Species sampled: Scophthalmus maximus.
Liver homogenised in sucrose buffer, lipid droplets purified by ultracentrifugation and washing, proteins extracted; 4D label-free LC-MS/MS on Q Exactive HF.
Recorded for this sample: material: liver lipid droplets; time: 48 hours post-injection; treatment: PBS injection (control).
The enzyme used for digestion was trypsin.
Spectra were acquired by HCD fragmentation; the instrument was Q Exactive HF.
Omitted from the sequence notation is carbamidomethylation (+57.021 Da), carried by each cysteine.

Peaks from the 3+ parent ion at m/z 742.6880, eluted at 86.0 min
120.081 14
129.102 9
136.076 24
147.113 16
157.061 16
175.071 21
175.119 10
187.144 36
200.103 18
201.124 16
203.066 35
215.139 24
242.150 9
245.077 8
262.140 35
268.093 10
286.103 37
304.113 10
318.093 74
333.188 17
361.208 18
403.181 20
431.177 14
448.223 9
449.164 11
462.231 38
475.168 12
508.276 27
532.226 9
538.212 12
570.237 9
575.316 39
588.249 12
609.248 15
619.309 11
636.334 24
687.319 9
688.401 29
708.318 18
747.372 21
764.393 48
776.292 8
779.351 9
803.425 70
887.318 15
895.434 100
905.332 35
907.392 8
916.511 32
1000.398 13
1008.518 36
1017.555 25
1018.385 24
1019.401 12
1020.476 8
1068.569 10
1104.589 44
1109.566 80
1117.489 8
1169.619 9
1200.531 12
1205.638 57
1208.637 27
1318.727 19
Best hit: SDDITEDELVTLMQQFVDK
Confidence: 0.99
Alternative assignments: n/a
PTMs: none; Measured neutral mass: 2225.042 Da; Order not shown by the fragments: S1-D2, E6-D7
Labelled peaks: 895.434: y7+, 1109.566: y9+, 318.093: b3+, 764.393: y6+, 1008.518: y8+, 187.144: int IT-CO, 262.140: y2+, 905.332: b8+, 203.066: b2+, 1208.637: y10+, 508.276: y4+, 636.334: y5+, 215.139: int IT, 175.071: a2+, 747.372: y6-NH3+, 403.181: a4+, 361.208: y3+, 147.113: y1+, 201.124: int VT, 887.318: b8-H2O+, 120.081: imm(F), 431.177: b4+, 1200.531: b11-H2O+, 475.168: int TEDE, 619.309: y5-NH3+, 448.223: y7++, 532.226: b5+, 129.102: y1-H2O+, 245.077: int ED, 776.292: b7+, 1117.489: b10+